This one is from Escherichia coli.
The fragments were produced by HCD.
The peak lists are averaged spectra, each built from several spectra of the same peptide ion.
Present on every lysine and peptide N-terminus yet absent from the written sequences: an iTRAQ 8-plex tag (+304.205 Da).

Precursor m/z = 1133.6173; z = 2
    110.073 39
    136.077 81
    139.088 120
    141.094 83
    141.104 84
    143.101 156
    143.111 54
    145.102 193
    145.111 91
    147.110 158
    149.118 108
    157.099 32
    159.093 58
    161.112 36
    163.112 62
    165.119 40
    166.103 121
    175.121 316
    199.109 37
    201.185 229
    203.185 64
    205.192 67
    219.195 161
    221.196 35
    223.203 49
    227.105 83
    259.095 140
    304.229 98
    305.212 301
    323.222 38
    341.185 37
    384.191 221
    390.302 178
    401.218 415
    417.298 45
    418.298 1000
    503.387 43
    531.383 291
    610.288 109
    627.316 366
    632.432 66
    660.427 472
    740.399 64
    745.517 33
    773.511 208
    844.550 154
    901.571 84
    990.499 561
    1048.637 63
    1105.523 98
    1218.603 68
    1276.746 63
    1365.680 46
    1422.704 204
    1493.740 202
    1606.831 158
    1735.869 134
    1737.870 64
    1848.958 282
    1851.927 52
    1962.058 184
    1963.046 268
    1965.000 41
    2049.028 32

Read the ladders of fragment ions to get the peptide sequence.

The precursor ion (m/z 1133.6173, charge 2+) has a neutral mass of 2265.220 Da.

y-ion series, C-terminus onward, starting at 19.018 (water plus a proton):
y1 175.121: +156.103 = R
y3 401.218: +226.097 = a gap (could be E + P, in either order)
y5 627.316: +226.098 = a gap (could be E + P, in either order)
y6 740.399: +113.083 = L/I
y8 990.499: +250.100 = a gap (could be S + Y, in either order)
y9 1105.523: +115.024 = D
y10 1218.603: +113.080 = L/I
y11 1365.680: +147.077 = F
y12 1422.704: +57.024 = G
y13 1493.740: +71.036 = A
y14 1606.831: +113.091 = L/I
y15 1735.869: +129.038 = E
y16 1848.958: +113.089 = L/I
The whole peptide (MH+) lies 417.27 above the last y ion, matching L/I with the terminal +304.21

We read the b series from the N-terminus, starting from a proton (1.007):
b1 418.298: +417.291 = L/I with the terminal +304.21
b2 531.383: +113.085 = L/I
b3 660.427: +129.044 = E
b4 773.511: +113.084 = L/I
b5 844.550: +71.039 = A
b6 901.571: +57.021 = G
b7 1048.637: +147.066 = F
b9 1276.746: +228.109 = a gap (could be D + L/I, or E + V, or M + P, in either order)

The steps fix LLELAGFLD<250.100>L<226.098><226.097>R, where a mass stands for residues that they leave open. L is written for L/I.

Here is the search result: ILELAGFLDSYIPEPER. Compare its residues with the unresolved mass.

- SY: calculated 250.095, observed 250.100
- PE: calculated 226.095, observed 226.098
- PE: calculated 226.095, observed 226.097
Total: 2265.220 Da calculated, 2265.220 Da from the precursor.

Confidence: 99%
Identified fragments: 175.121 y1 | 401.218 y3 | 627.316 y5 | 740.399 y6 | 990.499 y8 | 1105.523 y9 | 1218.603 y10 | 1365.680 y11 | 1422.704 y12 | 1493.740 y13 | 1606.831 y14 | 1735.869 y15 | 1848.958 y16 | 418.298 b1 | 531.383 b2 | 660.427 b3 | 773.511 b4 | 844.550 b5 | 901.571 b6 | 1048.637 b7 | 1276.746 b9 | 384.191 y3-NH3 | 610.288 y5-NH3 | 390.302 a1 | 503.387 a2 | 632.432 a3 | 745.517 a4 | 199.109 internal PE-CO | 227.105 internal PE | 136.077 imm Y | 305.212 whole tag